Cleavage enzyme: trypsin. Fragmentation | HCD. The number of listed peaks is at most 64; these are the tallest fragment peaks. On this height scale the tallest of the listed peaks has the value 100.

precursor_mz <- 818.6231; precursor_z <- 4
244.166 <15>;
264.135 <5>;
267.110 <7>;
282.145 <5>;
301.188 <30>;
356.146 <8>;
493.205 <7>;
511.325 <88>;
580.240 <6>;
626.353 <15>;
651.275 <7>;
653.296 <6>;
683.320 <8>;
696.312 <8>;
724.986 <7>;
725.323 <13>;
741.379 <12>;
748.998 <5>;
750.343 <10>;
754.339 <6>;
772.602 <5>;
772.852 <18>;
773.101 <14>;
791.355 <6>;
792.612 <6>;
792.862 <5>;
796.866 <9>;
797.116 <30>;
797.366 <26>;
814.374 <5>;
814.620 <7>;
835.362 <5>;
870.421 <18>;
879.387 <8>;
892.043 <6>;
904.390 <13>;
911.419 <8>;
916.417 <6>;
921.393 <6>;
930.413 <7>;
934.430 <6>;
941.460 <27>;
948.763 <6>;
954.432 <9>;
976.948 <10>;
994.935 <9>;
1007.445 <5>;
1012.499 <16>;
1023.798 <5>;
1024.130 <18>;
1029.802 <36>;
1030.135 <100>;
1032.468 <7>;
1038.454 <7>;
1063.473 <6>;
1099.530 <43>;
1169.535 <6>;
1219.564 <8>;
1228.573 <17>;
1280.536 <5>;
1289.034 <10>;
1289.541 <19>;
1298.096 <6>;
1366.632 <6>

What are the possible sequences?
SPPEEHSAVEQQKQDSEHESAAEDDPLGPK
Estimated confidence: very high

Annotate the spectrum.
{"y2": 244.166, "y3": 301.188, "y5": 511.325, "y6": 626.353, "y7": 741.379, "y8": 870.421, "y9": 941.460, "y10": 1012.499, "y11": 1099.530, "y12": 1228.573, "y13^2+": 683.320, "y15^2+": 791.355, "y18^2+": 976.948, "y21^2+": 1169.535, "y24^2+": 1298.096, "y25^2+": 1366.632, "y25^3+": 911.419, "y26^3+": 954.432, "y28^3+": 1029.802, "y28^4+": 772.602, "y29^4+": 796.866, "b3": 282.145, "b8": 835.362, "b9": 934.430, "b10": 1063.473, "b19^3+": 724.986, "y17-NH3^2+": 904.390, "y19-NH3^2+": 1032.468, "b3-H2O": 264.135, "b9-H2O": 916.417, "parent-NH3^4+": 814.374, "internal EH": 267.110, "internal PEE": 356.146, "internal PEEH": 493.205, "internal PEEHS": 580.240, "internal PEEHSA": 651.275, "b19^3+ isotope": 725.323, "y28^4+ isotope": 772.852, "y28^4+ 2nd isotope": 773.101, "y29^4+ isotope": 797.116, "y29^4+ 2nd isotope": 797.366, "parent-NH3^4+ isotope": 814.620, "y28^3+ isotope": 1030.135}